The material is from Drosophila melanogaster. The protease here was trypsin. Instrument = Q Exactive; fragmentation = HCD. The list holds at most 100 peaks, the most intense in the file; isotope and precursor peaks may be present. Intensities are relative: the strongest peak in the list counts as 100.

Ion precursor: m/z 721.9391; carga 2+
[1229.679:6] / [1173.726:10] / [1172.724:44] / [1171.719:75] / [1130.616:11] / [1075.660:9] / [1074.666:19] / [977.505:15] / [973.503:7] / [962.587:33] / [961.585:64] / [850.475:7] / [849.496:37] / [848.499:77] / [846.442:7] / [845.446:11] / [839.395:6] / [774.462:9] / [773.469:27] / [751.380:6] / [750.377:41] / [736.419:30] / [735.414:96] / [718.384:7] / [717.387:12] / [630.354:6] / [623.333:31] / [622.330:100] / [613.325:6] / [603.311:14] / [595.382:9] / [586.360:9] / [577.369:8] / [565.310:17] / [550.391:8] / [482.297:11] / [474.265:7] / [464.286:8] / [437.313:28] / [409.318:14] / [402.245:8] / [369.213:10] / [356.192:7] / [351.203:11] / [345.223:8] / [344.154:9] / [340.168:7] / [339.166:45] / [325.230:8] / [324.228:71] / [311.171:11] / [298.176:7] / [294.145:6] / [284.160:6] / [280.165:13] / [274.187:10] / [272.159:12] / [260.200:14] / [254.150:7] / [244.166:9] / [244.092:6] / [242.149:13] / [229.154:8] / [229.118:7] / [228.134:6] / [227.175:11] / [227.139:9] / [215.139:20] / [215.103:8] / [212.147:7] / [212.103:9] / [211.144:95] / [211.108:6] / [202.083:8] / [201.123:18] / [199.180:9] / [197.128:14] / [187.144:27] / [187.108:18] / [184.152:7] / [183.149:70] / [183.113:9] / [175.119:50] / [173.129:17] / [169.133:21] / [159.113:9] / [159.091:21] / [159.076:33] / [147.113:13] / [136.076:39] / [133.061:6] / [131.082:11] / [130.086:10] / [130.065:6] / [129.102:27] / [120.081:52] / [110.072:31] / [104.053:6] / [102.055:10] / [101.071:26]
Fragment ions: y1 (175.119), y2 (274.187), y3 (402.245), y4 (565.310), y5 (622.330), y6 (735.414), y7 (848.499), y8 (961.585), y9 (1074.666), y10 (1171.719), y10 2+ (586.360), b2 (159.076), b3 (272.159), b4 (369.213), b5 (482.297), b6 (595.382), b3-H2O (254.150), b4-H2O (351.203), b5-H2O (464.286), b6-H2O (577.369), a2 (131.082), a3 (244.166), int. LPL (324.228), int. LPLL (437.313), imm. Q (101.071), imm. Y (136.076), int. LPL 13C (325.230), y5 13C (623.333), y6 13C (736.419), y7 13C (849.496), y8 13C (962.587), y9 13C (1075.660), y10 13C (1172.724), y10 13C2 (1173.726)
Leading candidate: SALPLLLLGYQVR, 99%
Precursor mass error: -1.4 ppm
Bonds covered: 11 of 12
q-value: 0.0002
Protein's organism: Drosophila melanogaster
Neutral mass: 1441.864 Da